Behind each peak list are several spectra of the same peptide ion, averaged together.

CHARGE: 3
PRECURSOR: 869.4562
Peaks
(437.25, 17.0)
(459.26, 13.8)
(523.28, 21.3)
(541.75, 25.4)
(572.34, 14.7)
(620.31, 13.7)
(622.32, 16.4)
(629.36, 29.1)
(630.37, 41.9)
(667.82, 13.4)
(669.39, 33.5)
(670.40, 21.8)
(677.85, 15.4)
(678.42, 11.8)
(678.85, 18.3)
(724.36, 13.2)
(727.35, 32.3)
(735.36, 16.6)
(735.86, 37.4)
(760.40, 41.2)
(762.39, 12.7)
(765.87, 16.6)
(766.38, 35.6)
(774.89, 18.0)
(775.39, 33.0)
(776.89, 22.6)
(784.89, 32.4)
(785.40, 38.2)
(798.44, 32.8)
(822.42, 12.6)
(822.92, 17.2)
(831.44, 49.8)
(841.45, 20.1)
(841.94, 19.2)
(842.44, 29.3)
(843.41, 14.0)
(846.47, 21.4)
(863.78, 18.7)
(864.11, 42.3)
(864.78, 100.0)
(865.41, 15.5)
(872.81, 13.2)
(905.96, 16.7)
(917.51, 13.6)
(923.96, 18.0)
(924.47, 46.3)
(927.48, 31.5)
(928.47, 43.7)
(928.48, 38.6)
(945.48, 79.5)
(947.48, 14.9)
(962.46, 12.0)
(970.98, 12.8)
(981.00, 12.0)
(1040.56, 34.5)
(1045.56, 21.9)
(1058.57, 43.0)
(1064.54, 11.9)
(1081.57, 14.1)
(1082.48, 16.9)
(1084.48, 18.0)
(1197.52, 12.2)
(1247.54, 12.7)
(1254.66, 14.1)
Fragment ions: y4 (459.26); y5 (572.34); y6 (629.36); y7 (760.40); y8 (831.44); y9 (945.48); y10 (1058.57); b4 (437.25); b8 (846.47); b9 (917.51); b10 (1045.56); b10^2+ (523.28); b12^2+ (667.82); b13^2+ (724.36); b14^2+ (774.89); b17^2+ (923.96); y9-NH3 (928.47); y12-H2O (1254.66); y17-H2O^2+ (928.48); b14-H2O^2+ (765.87); b14-NH3^2+ (766.38); b15-H2O^2+ (822.42); b15-NH3^2+ (822.92); b14^2+ M+1 (775.39)
Rank 1: VISHPQALAQC(cam)ELTLNAMGLNVAR, probability 99%
Monoisotopic mass: 2605.3469 Da | Backbone bonds with an ion: 13 of 23

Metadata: The sample derives from Zea mays. The data were collected using CID fragmentation.